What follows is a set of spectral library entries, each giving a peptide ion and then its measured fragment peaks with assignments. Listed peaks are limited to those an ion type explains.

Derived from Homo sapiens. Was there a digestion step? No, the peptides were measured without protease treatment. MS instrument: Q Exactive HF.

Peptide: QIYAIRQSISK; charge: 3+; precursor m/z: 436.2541
101.071 17 a1
129.102 211 y1-H2O
130.087 70 y1-NH3
136.076 305 Imm-Y
147.113 105 y1
207.113 36 internal YA-CO
214.156 99 a2
216.135 46 y2-H2O
224.140 46 b2-H2O
225.124 18 b2-NH3
234.145 169 y2
235.108 22 internal YA
388.188 56 b3-NH3
458.241 17 b4-H2O
459.225 18 b4-NH3
485.284 16 internal IRQS
562.321 22 y5
718.423 94 y6
728.411 16 b6-NH3
831.507 307 y7
884.532 24 y8-H2O
902.544 817 y8
942.519 260 b8-H2O
943.505 18 b8-NH3
1047.597 51 y9-H2O
1055.602 75 b9-H2O
1056.588 26 b9-NH3
1065.611 999 y9
1142.634 136 b10-H2O
1160.645 46 b10
1178.692 101 y10
Reliability: 0.99

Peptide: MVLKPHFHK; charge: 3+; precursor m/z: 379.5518
104.053 182 Imm-M
110.072 89 Imm-H
120.081 20 Imm-F
129.103 708 y1-H2O
130.087 51 y1-NH3
147.113 55 y1
185.166 93 internal VL-CO
203.122 386 a2
213.161 23 internal VL
231.117 45 b2
235.120 122 internal PH
242.187 102 internal LK
257.141 23 internal HF-CO
266.162 73 y2-H2O
284.173 101 y2
285.136 80 internal HF
382.189 59 internal PHF
413.231 30 y3-H2O
431.242 132 y3
510.284 23 internal KPHF
519.248 100 internal PHFH
550.291 46 y4-H2O
568.301 114 y4
665.354 999 y5
793.450 267 y6
906.534 145 y7
1005.603 98 y8
Reliability: 0.99

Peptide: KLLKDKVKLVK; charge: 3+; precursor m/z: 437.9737
129.102 445 y1-H2O
130.087 82 y1-NH3
147.113 139 y1
225.160 40 b2-NH3
242.187 49 b2
246.182 50 y2
359.266 43 y3
431.972 53 prec-H2O³⁺
470.298 21 internal LLKD
485.310 23 internal LKDK
487.362 95 y4
586.430 109 y5
598.394 50 b5
697.498 24 y6-NH3
709.462 39 b6-NH3
714.526 137 y6
726.490 29 b6
797.568 32 a7
807.548 26 b7-H2O
811.543 72 y7-H2O
825.558 104 b7
829.553 178 y7
936.630 26 b8-NH3
940.621 23 y8-NH3
953.653 44 b8
957.648 296 y8
1038.743 23 a9
1049.714 47 b9-NH3
1052.722 61 y9-H2O
1066.742 86 b9
1070.736 468 y9
1137.810 46 a10
1148.780 108 b10-NH3
1165.806 234 b10
1183.816 758 y10
1311.910 999 prec
Reliability: 0.99

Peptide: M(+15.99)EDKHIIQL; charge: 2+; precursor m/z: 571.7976
101.071 46 Imm-Q
102.055 36 Imm-E
110.072 59 Imm-H
132.102 67 y1
242.151 399 y2-H2O
243.135 377 y2-NH3
249.091 32 a2
260.161 250 y2
277.086 47 b2
373.246 48 y3
392.114 35 b3
497.248 35 b8-H2O²⁺
639.258 213 b5-H2O
657.268 183 b5
706.354 104 b6-CH4SO
742.358 122 a6
751.484 33 y6
770.353 749 b6
819.439 241 b7-CH4SO
855.443 181 a7
866.513 83 y7
883.437 999 b7
947.496 104 b8-CH4SO
983.505 82 a8
993.493 31 b8-H2O
994.471 141 b8-NH3
1011.501 678 b8
1142.592 961 prec
Reliability: 0.99